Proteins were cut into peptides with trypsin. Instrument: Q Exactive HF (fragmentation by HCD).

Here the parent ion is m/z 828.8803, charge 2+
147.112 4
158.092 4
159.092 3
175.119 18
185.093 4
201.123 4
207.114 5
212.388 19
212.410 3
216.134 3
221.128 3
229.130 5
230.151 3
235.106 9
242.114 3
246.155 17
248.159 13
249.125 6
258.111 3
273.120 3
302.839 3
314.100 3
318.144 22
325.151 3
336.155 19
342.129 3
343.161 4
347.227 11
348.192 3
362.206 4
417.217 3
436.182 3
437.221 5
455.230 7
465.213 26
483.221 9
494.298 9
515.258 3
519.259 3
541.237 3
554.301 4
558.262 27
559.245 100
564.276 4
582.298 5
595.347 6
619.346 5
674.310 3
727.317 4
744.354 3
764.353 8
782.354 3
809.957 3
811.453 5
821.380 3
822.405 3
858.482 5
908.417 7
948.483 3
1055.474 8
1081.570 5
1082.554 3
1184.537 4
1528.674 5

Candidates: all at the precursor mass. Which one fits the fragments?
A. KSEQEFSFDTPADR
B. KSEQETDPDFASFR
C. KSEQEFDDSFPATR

A, namely KSEQEFSFDTPADR. Matched b and y fragment ions: 8 for A, 5 for B and 6 for C.

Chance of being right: 0.99
Peak identities: 158.092 is y1-NH3+, 175.119 is y1+, 216.134 is b2+, 273.120 is y2-NH3+, 455.230 is b4-H2O+, 483.221 is b8-H2O++, 541.237 is b9-NH3++, 674.310 is y6+, 821.380 is y7+, 908.417 is y8+, 1055.474 is y9+, 1184.537 is y10+, 1528.674 is y13+